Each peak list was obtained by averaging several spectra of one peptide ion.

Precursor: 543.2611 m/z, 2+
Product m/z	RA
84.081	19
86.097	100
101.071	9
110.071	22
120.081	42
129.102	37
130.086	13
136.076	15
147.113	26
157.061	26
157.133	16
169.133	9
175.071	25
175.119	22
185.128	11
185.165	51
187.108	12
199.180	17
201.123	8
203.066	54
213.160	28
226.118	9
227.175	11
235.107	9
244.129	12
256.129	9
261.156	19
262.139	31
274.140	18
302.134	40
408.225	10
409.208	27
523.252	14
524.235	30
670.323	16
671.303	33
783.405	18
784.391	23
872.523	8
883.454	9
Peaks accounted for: [(147.113, "y1"), (262.139, "y2"), (409.208, "y3"), (524.235, "y4"), (671.303, "y5"), (784.391, "y6"), (883.454, "y7"), (203.066, "b2"), (302.134, "b3"), (129.102, "y1-H2O"), (130.086, "y1-NH3"), (244.129, "y2-H2O"), (175.071, "a2"), (274.140, "a3"), (185.165, "internal-VL-CO"), (213.160, "internal-VL"), (261.156, "internal-LF"), (523.252, "internal-LFN[Deamidated]F"), (84.081, "Imm-K-NH3"), (86.097, "Imm-L/I"), (120.081, "Imm-F")]
Proposed peptide: SDVLFN[Deamidated]FN[Deamidated]K
Chance of being right: 99%
PTMs: deamidation on N6 and deamidation on N8
Protein: Outer membrane protein A (ompA, P0A910)
Protein's organism: Escherichia coli

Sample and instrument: The sample comes from Escherichia coli. Precursors were fragmented using HCD.